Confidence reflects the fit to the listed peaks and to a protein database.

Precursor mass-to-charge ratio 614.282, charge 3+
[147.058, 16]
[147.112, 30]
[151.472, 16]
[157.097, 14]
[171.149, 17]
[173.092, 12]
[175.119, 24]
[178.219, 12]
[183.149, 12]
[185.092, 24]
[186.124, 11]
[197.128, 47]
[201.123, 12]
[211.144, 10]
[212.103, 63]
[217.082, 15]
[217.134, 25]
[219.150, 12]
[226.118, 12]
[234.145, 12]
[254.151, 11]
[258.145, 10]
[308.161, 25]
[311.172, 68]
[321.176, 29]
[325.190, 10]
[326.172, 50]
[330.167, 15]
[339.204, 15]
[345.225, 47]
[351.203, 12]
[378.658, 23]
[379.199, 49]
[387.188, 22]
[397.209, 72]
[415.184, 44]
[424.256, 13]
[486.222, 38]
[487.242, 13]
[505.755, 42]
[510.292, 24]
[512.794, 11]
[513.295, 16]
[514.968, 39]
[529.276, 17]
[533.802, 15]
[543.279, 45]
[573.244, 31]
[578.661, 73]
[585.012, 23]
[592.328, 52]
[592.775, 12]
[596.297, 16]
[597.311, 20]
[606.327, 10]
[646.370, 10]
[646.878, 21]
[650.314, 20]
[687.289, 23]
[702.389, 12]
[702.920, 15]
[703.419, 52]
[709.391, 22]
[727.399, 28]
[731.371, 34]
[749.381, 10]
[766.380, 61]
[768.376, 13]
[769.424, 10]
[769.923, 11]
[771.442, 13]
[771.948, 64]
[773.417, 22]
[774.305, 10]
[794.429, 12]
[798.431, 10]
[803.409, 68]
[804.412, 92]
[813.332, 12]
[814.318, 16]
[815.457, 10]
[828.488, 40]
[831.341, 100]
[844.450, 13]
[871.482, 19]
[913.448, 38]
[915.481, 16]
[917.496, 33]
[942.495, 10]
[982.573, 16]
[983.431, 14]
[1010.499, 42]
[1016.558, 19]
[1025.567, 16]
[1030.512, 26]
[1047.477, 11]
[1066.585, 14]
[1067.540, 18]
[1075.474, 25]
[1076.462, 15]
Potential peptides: {"RDWDNSGPFC(+71.04)GTISSK": "highly likely"}
Mods: propionamide on C10
Molecular formula: C78H117N23O27S
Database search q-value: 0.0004
Protein match: Protein PALS2 (PALS2, Q9NZW5)
Protein positions: 289-304
Measured neutral mass: 1839.824 Da
Assigned peaks:
y1+ 147.11
y2+ 234.15
y3+ 321.18
b6-H2O++ 378.66
y9++ 505.76
b4+ 573.24
y6+ 592.33
b5+ 687.29
y7+ 766.38
b6+ 774.31
b7-H2O+ 813.33
b7-NH3+ 814.32
b7+ 831.34
y8+ 913.45
y9+ 1010.50
y10+ 1067.54
b9+ 1075.47

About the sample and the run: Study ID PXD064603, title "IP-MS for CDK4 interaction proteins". The analysed material came from Homo sapiens. Recorded for this sample: strain: HEK-293T; material: cells; genotype: Flag empty vector; treatment: anti-Flag immunoprecipitation; time: 48 h after transfection; extract: Flag M2-agarose pull-down, SDS-PAGE. The protein sample was treated with trypsin for digestion. Peptides were fragmented with HCD and the spectra were recorded on Orbitrap Fusion Lumos.